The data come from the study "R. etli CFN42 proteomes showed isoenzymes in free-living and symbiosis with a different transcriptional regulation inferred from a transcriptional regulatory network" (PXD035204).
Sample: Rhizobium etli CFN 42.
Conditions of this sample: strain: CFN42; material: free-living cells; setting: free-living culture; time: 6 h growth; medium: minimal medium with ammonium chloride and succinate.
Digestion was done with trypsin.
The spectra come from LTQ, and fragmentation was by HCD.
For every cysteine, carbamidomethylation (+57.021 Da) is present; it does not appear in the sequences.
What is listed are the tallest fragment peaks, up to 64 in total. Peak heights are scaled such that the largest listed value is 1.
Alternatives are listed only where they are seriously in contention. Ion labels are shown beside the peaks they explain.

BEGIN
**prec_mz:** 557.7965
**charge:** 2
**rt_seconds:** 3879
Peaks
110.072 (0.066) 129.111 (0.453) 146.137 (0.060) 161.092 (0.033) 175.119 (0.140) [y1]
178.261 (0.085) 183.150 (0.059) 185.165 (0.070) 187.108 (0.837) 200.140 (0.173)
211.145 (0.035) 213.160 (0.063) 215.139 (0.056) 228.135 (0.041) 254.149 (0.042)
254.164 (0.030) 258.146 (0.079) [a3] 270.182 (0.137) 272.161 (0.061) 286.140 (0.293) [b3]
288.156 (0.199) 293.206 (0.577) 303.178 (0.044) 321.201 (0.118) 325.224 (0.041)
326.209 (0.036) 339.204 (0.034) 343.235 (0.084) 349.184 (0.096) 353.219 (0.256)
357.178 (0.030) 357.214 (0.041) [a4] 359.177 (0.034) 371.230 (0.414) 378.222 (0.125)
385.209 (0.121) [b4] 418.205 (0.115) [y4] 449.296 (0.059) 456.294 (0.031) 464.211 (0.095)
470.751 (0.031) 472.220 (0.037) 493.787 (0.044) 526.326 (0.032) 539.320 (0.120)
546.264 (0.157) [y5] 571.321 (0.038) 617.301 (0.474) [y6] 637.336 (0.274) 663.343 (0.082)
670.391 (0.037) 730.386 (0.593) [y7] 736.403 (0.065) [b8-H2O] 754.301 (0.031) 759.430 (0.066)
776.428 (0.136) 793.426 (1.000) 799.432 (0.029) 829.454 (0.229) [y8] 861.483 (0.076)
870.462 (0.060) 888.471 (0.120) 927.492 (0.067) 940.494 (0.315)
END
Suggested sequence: GDIVLAQGADR
Match probability: 99%
PTMs: none
Error: +0.5 ppm
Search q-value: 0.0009
From protein: L-lactate dehydrogenase (Cytochrome) protein (lldD2, Q2K947)
Position in protein: 103-113
Measured neutral mass: 1113.578 Da
Likely co-fragmented peptide: GAPIISSNVTR, 2+, precursor 557.82. Ions: 339.204: b4, 539.320: b6, 663.343: y6, 776.428: y7